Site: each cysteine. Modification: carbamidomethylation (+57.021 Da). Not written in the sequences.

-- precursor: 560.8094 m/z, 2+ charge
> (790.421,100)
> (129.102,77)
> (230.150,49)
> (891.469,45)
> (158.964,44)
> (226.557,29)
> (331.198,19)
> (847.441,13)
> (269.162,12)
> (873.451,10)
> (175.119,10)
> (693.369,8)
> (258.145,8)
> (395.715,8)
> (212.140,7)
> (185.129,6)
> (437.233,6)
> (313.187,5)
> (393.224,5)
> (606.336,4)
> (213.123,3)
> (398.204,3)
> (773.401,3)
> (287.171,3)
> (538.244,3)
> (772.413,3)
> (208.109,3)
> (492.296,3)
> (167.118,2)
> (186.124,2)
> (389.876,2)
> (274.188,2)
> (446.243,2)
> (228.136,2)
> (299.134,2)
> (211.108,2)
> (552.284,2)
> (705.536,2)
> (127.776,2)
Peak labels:
175.12,y1
393.22,y3
492.30,y4
606.34,y5
693.37,y6
790.42,y7
395.72,y7^2
891.47,y8
446.24,y8^2
230.15,b2
331.20,b3
258.15,b5^2
772.41,y7-H2O
773.40,y7-NH3
873.45,y8-H2O
437.23,y8-H2O^2
212.14,b2-H2O
213.12,b2-NH3
313.19,b3-H2O
299.13,internal PSN
398.20,internal PSNV
Best match: TKTPSNVAFR
How sure: firm, 99%
Formula: C49H81N15O15; Calculated mass: 1119.6037 Da; Precursor error: +0.5 ppm; Bonds covered: 7 of 9; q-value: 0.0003; Protein match: Voltage-dependent ion-selective channel (FOMPIDRAFT_1024988, S8DWK0); Location: 37-46; Observed mass: 1119.604 Da

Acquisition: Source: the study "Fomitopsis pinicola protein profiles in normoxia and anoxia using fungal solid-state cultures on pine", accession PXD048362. The sample derives from Fomitopsis pinicola. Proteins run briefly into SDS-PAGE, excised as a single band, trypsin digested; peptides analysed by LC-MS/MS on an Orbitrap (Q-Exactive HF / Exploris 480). Proteolysis was carried out with trypsin. What were the spectra measured on? Orbitrap Exploris 480.